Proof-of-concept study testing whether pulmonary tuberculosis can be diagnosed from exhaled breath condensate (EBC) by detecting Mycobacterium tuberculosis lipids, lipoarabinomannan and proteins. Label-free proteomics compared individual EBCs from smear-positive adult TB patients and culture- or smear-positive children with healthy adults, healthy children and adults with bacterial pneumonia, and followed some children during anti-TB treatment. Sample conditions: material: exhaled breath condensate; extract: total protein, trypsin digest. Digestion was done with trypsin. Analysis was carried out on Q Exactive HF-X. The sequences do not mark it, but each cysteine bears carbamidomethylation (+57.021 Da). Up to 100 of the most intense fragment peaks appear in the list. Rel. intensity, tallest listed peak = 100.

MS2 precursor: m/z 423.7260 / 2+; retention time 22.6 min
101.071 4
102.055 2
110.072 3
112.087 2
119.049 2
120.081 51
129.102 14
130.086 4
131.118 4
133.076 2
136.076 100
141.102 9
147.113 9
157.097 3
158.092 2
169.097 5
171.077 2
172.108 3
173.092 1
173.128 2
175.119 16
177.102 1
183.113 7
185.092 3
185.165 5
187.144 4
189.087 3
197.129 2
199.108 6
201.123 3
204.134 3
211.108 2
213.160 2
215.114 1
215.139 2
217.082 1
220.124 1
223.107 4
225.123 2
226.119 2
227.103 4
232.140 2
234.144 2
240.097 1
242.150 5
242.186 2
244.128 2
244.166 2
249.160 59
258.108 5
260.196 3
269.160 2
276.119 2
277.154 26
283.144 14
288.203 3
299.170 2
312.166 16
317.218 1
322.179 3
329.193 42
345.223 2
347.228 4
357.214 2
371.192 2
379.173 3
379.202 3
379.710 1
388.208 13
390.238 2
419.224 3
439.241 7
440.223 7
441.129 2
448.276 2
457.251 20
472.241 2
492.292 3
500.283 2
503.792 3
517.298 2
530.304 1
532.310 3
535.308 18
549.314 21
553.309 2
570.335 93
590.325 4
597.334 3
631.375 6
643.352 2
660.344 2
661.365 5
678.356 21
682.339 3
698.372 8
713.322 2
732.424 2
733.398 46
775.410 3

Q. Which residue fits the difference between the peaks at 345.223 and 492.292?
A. With a residue mass of 147.068, phenylalanine (F) matches the gap of 147.069.

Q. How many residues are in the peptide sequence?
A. A total of 8 residues.

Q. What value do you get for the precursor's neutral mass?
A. Using (m/z − 1.00728) × 2, the mass is 845.437 Da.

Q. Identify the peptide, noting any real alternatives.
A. APEGFAVR [high]

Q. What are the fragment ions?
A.
E immonium 102.055
R-NH3 immonium 112.087
F immonium 120.081
a2+ 141.102
y1-NH3+ 158.092
b2+ 169.097
y1+ 175.119
y3+ 345.223
y7-H2O++ 379.202
y7++ 388.208
y4+ 492.292
y5+ 549.314
y6-H2O+ 660.344
y6+ 678.356
y7+ 775.410

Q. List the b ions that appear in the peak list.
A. b2.